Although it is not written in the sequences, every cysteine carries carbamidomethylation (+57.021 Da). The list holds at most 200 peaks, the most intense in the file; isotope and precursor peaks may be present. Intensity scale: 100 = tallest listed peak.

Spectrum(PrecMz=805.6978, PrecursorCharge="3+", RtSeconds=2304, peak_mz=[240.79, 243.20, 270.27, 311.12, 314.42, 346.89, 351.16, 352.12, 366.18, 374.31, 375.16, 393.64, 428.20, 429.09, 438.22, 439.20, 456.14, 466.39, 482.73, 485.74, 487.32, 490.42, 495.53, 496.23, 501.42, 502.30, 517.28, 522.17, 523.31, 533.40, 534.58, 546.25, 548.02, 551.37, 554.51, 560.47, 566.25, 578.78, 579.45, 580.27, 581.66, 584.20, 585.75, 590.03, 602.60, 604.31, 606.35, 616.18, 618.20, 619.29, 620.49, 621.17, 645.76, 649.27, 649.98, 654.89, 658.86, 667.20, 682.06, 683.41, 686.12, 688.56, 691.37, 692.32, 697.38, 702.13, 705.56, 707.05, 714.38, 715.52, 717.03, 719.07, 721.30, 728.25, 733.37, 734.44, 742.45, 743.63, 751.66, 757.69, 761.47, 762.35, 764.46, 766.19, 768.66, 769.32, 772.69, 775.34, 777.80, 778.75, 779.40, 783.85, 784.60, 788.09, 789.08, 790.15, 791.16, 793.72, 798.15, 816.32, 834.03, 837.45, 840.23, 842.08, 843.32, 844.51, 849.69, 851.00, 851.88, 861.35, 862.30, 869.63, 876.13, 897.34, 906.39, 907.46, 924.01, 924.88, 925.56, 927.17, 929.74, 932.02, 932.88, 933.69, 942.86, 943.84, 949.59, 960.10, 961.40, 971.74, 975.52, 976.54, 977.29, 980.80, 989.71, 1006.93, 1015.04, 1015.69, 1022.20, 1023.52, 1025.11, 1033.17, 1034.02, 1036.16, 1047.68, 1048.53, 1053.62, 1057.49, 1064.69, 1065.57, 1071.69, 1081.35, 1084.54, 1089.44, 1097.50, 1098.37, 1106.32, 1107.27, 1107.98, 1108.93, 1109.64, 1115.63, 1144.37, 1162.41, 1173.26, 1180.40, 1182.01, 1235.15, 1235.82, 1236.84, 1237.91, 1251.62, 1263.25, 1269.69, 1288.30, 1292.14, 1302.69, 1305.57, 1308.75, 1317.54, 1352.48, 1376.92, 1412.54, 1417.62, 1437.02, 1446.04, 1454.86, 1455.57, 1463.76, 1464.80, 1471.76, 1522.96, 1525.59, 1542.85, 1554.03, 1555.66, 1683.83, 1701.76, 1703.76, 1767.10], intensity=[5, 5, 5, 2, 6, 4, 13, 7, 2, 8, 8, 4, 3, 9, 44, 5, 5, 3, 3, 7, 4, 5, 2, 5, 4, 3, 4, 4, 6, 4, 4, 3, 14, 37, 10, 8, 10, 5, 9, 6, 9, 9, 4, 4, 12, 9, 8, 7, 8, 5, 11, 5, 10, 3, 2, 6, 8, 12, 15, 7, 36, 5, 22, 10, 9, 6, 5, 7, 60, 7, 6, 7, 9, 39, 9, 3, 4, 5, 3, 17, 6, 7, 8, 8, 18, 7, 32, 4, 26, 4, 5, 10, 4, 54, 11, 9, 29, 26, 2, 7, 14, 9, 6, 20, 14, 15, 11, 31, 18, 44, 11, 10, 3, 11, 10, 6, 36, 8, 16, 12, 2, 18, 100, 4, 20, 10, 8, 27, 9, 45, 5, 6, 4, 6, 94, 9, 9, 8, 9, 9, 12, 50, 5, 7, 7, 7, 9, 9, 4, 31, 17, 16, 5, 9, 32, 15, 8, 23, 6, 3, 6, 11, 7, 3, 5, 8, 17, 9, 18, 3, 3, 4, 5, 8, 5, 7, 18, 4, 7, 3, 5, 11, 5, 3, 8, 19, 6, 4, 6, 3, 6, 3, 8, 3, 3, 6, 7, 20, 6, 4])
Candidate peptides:
* AVDSTGAGDCFVGAM[Oxidation]VFYLSM[Oxidation]GK [very high, 99%]
Mods: oxidation on M15 and oxidation on M21; Molecular formula: C104H159N25O35S3; Calculated mass: 2414.0593 Da; Precursor mass error: +5.1 ppm; Intensity explained: 36%; Protein: Ribokinase (Tb11.03.0090, Q387E8); Taxon: Trypanosoma brucei; Order taken from the database: A1-D3, A7-F11, G13-A14, M21-K23
Explained peaks: [(351.16, "y3"), (438.22, "y4"), (439.20, "y4 isotope"), (551.37, "y5"), (554.51, "y9^2+"), (584.20, "b7-H2O"), (645.76, "b14-H2O^2+"), (697.38, "y6-NH3"), (714.38, "y6"), (715.52, "y6 isotope"), (728.25, "b15^2+"), (777.80, "b16^2+"), (844.51, "y7-NH3"), (861.35, "y7"), (862.30, "y7 isotope"), (906.39, "a10"), (924.01, "b18-H2O^2+"), (932.88, "b18^2+"), (942.86, "y17^2+"), (971.74, "y18^2+"), (989.71, "b19^2+"), (1022.20, "y19^2+"), (1033.17, "b20^2+"), (1065.57, "y20^2+"), (1081.35, "b11"), (1089.44, "y9-H2O"), (1097.50, "b21-H2O^2+"), (1180.40, "b12"), (1455.57, "b15"), (1701.76, "b17")]

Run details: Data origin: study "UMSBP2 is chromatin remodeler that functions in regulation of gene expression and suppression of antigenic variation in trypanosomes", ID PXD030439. The sample material stems from Trypanosoma brucei. The sample: material: cell lysate; treatment: affinity pull-down with TbUMSBP2 bait; extract: high-salt eluate, SDS-PAGE gel band, tryptic digest. For digestion, trypsin was used. Instrument: LTQ Orbitrap; fragmentation: CID. Fragment m/z values are accurate only to about 0.5.